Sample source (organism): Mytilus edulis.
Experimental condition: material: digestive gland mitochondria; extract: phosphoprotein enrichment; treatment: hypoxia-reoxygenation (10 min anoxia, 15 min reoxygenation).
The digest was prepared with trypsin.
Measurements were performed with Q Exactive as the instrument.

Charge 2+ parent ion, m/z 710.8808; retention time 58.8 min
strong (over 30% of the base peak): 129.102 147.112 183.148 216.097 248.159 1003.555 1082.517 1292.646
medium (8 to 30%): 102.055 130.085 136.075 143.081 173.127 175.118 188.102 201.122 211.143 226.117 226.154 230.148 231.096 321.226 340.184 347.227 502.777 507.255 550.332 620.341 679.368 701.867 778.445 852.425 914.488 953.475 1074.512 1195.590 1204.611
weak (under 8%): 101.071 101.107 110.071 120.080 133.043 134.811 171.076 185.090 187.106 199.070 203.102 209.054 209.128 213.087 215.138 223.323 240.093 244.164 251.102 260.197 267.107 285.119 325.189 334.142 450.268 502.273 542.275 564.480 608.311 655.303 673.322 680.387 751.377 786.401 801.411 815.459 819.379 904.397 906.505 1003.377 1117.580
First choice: KPLETTMLC(+57.02)VTK
Certainty: 0.99
Not ruled out: n/a
Modified residues: carbamidomethylation on C9; Elemental formula: C61H109N15O19S2; Precursor error: +0.3 ppm; Cleavages seen: 11 of 11; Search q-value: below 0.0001; Source protein: Choline transporter-like protein (MEDL_39731, A0A8S3TC62); Protein positions: 104-115; Neutral mass: 1419.747 Da
Fragment matches: {"147.112": "y1 +K", "248.159": "y2 +T", "347.227": "y3 +V", "507.255": "y4 +C(+57.02)", "620.341": "y5 +L", "751.377": "y6 +M", "852.425": "y7 +T", "953.475": "y8 +T", "1082.517": "y9 +E", "1195.590": "y10 +L", "1292.646": "y11 +P", "226.154": "b2 +KP", "801.411": "b7", "914.488": "b8 +L", "1074.512": "b9 +C(+57.02)", "129.102": "y1-H2O", "130.085": "y1-NH3", "230.148": "y2-H2O", "209.128": "b2-NH3", "321.226": "b3-H2O", "450.268": "b4-H2O", "101.107": "a1", "701.867": "precursor-H2O^2", "334.142": "int. TTM", "340.184": "int. PLE", "542.275": "int. PLETT", "673.322": "int. PLETTM", "102.055": "imm. E", "133.043": "imm. C(cam)"}
Likely interfering peptide: NTSNPQVEYIVR [z=2] - y1 175.118, b2 216.097, y4 550.332, y5 679.368, y6 778.445, y8 1003.555